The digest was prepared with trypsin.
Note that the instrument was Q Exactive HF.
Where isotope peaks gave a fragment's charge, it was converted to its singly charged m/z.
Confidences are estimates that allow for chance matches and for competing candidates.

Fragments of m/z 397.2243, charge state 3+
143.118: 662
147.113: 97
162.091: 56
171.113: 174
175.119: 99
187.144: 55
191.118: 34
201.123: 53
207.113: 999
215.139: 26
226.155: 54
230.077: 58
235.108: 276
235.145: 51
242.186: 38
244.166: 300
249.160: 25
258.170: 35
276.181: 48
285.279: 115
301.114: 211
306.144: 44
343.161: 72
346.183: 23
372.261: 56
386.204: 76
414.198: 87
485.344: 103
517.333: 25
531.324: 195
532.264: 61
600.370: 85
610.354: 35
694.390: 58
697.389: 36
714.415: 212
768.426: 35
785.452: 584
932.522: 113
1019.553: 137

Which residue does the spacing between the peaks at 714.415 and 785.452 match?
They sit 71.037 apart, and that matches alanine (A) (residue mass 71.037).

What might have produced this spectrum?
AVSFANDLKPK, probability 99%

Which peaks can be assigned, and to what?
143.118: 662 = a2
147.113: 97 = y1
162.091: 56 = unassigned
171.113: 174 = b2
175.119: 99 = unassigned
187.144: 55 = unassigned
191.118: 34 = unassigned
201.123: 53 = unassigned
207.113: 999 = internal SF-CO
215.139: 26 = unassigned
226.155: 54 = y2-H2O
230.077: 58 = internal ND
235.108: 276 = internal SF
235.145: 51 = unassigned
242.186: 38 = internal LK
244.166: 300 = y2
249.160: 25 = unassigned
258.170: 35 = unassigned
276.181: 48 = unassigned
285.279: 115 = unassigned
301.114: 211 = internal AND
306.144: 44 = internal SFA
343.161: 72 = internal NDL
346.183: 23 = unassigned
372.261: 56 = y3
386.204: 76 = unassigned
414.198: 87 = internal ANDL
485.344: 103 = y4
517.333: 25 = unassigned
531.324: 195 = unassigned
532.264: 61 = unassigned
600.370: 85 = y5
610.354: 35 = unassigned
694.390: 58 = unassigned
697.389: 36 = y6-NH3
714.415: 212 = y6
768.426: 35 = y7-NH3
785.452: 584 = y7
932.522: 113 = y8
1019.553: 137 = y9

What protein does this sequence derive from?
Isoform 2 of Inhibitor of nuclear factor kappa-B kinase-interacting protein (Ikbip, Q9DBZ1-2), residues 270 to 280.